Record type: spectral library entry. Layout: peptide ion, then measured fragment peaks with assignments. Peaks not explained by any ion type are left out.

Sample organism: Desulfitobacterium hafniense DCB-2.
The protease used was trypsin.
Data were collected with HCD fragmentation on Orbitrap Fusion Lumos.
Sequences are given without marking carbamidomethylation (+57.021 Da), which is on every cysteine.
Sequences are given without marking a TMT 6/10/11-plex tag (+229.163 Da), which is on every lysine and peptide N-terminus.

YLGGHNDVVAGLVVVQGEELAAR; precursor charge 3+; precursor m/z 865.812
110.072(11) "Imm-H"
175.120(13) "y1"
230.171(10) "cleaved tag"
379.216(10) "b5^2+"
436.237(18) "b6^2+"
484.744(6) "b7-18^2+"
485.238(8) "b7-17^2+"
493.751(100) "b7^2+"
534.279(5) "b8-18^2+"
543.286(15) "b8^2+"
620.364(24) "b4"
628.338(7) "b10^2+"
745.384(10) "y7"
757.421(6) "b5"
856.419(7) "y8-17"
873.446(13) "y8"
972.516(12) "y9"
986.494(6) "b7"
1071.583(22) "y10"
1170.653(10) "y11"
1340.762(7) "y13"
1411.791(8) "y14"
1510.860(10) "y15"
P(correct): 99%

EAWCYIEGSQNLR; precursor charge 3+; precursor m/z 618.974
102.055(11) "Imm-E"
136.076(50) "Imm-Y"
159.092(81) "Imm-W"
175.120(23) "y1"
230.171(100) "cleaved tag"
359.215(11) "b1"
430.252(22) "b2"
616.332(19) "b3"
674.361(28) "y6"
748.369(11) "a4"
776.363(28) "b4"
803.404(40) "y7"
911.431(8) "a5"
916.490(9) "y8"
939.431(11) "b5"
P(correct): 99%

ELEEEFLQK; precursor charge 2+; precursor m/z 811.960
120.081(5) "Imm-F"
215.140(3) "LE-28 internal"
230.171(100) "cleaved tag"
241.083(3) "EE-18 internal"
243.135(4) "LE internal"
259.093(6) "EE internal"
277.119(2) "EF internal"
331.219(29) "a1"
359.214(63) "b1"
370.126(2) "EEE-18 internal"
372.178(3) "LEE internal"
376.277(41) "y1"
388.136(3) "EEE internal"
406.162(2) "EEF internal"
444.304(11) "a2"
472.299(27) "b2"
486.326(3) "y2-18"
487.310(8) "y2-17"
501.221(3) "LEEE internal"
504.337(34) "y2"
573.347(12) "a3"
601.342(42) "b3"
617.421(24) "y3"
702.390(15) "a4"
730.385(41) "b4"
764.490(26) "y4"
802.954(7) "precursor-18^2+"
831.433(22) "a5"
841.418(4) "b5-18"
859.428(85) "b5"
875.523(3) "y5-18"
893.533(16) "y5"
978.502(21) "a6"
988.486(3) "b6-18"
1004.566(4) "y6-18"
1006.497(67) "b6"
1022.576(17) "y6"
1091.586(9) "a7"
1101.569(3) "b7-18"
1119.581(34) "b7"
1133.609(4) "y7-18"
1151.619(15) "y7"
1219.647(5) "a8"
1247.641(17) "b8"
1264.701(16) "y8"
P(correct): 99%

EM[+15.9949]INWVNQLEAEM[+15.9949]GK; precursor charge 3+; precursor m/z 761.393
159.093(66) "Imm-W"
173.093(5) "EA-28 internal"
201.088(5) "EA internal"
214.120(5) "VN internal"
230.172(33) "cleaved tag"
243.110(26) "NQ internal"
243.135(6) "LE internal"
331.220(6) "a1"
356.195(7) "NQL internal"
359.215(18) "b1"
376.278(18) "y1"
433.300(83) "y2"
442.253(12) "b2-64"
506.252(31) "b2"
516.338(51) "y3-64"
555.338(12) "b3-64"
580.337(22) "y3"
591.341(12) "a3"
619.337(26) "b3"
645.382(38) "y4-64"
669.382(46) "b4-64"
705.385(7) "a4"
709.380(15) "y4"
716.419(50) "y5-64"
733.380(100) "b4"
780.417(19) "y5"
845.462(43) "y6-64"
855.461(28) "b5-64"
891.464(25) "a5"
909.460(14) "y6"
919.460(64) "b5"
954.531(16) "b6-64"
958.547(14) "y7-64"
1018.529(25) "b6"
1068.575(11) "b7-64"
1132.573(11) "b7"
1200.649(6) "y9-64"
P(correct): 99%

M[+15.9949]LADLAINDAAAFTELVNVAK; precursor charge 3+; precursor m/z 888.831
120.081(7) "Imm-F"
214.119(5) "VN internal"
228.135(4) "IN internal"
230.078(11) "ND internal"
230.171(16) "cleaved tag"
231.098(6) "TE internal"
231.114(7) "FT-18 internal"
249.124(4) "FT internal"
258.110(3) "DAA internal"
301.116(13) "NDA internal"
343.163(15) "IND internal"
344.183(4) "TEL internal"
360.157(4) "FTE-18 internal"
372.153(5) "NDAA internal"
376.278(30) "y1"
377.208(3) "b1"
378.168(2) "FTE internal"
414.200(7) "AIND internal"
447.315(59) "y2"
490.292(4) "b2"
497.331(2) "b3-64"
546.384(17) "y3"
561.330(6) "b3"
612.359(15) "b4-64"
643.402(5) "y4-17"
660.428(42) "y4"
676.358(30) "b4"
725.444(11) "b5-64"
759.497(28) "y5"
789.442(37) "b5"
796.481(22) "b6-64"
842.469(3) "b6-18"
860.479(100) "b6"
872.582(12) "y6"
909.566(10) "b7-64"
973.564(32) "b7"
1001.625(7) "y7"
1023.610(3) "b8-64"
1087.608(4) "b8"
1102.673(9) "y8"
1138.637(8) "b9-64"
1202.635(6) "b9"
1209.674(5) "b10-64"
1249.741(5) "y9"
1273.672(5) "b10"
1280.711(5) "b11-64"
1344.710(5) "b11"
1351.748(3) "b12-64"
1415.748(4) "b12"
P(correct): 99%

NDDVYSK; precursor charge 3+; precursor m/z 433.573
136.076(74) "Imm-Y"
230.171(68) "cleaved tag"
344.214(8) "b1"
376.277(100) "y1"
459.242(17) "b2"
463.310(36) "y2"
574.269(72) "b3"
626.373(35) "y3"
645.343(3) "a4"
673.337(7) "b4"
P(correct): 98%